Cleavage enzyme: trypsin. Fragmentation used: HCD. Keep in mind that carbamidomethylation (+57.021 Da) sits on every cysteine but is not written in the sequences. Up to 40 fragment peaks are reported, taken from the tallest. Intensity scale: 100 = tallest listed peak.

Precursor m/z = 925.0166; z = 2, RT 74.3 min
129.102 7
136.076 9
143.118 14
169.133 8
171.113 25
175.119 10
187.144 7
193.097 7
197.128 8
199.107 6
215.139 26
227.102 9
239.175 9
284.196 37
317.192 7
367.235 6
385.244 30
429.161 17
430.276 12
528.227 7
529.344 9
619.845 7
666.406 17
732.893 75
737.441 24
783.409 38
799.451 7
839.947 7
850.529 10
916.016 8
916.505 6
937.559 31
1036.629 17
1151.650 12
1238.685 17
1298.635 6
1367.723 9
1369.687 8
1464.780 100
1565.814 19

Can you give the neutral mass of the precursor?
Neutral mass: 1848.019 Da; formula: (m/z − 1.00728) × 2.

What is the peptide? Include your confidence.
GLLTPESDVSIAHVLAAR - 99%

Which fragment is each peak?
  143.12 a2
  171.11 b2
  175.12 y1
  187.14 internal LT-CO
  197.13 internal LT-H2O
  199.11 internal TP
  215.14 internal LT
  227.10 internal PE
  284.20 b3
  317.19 y3
  367.24 b4-H2O
  385.24 b4
  429.16 internal PESD
  430.28 y4
  528.23 internal PESDV
  529.34 y5
  619.85 y12(2+)
  666.41 y6
  732.89 y14(2+)
  737.44 y7
  783.41 y15(2+)
  850.53 y8
  916.51 precursor-NH3(2+)
  937.56 y9
  1036.63 y10
  1151.65 y11
  1238.69 y12
  1367.72 y13
  1464.78 y14
  1565.81 y15

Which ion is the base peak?
At m/z 1464.780: y14, corresponding to the last 14 residues (PESDVSIAHVLAAR), charge 1+.

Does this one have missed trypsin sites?
Missed cleavages: none.

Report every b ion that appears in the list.
b2, b3 and b4.

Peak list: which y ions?
y1, y3, y4, y5, y6, y7, y8, y9, y10, y11, y12, y13, y14 and y15.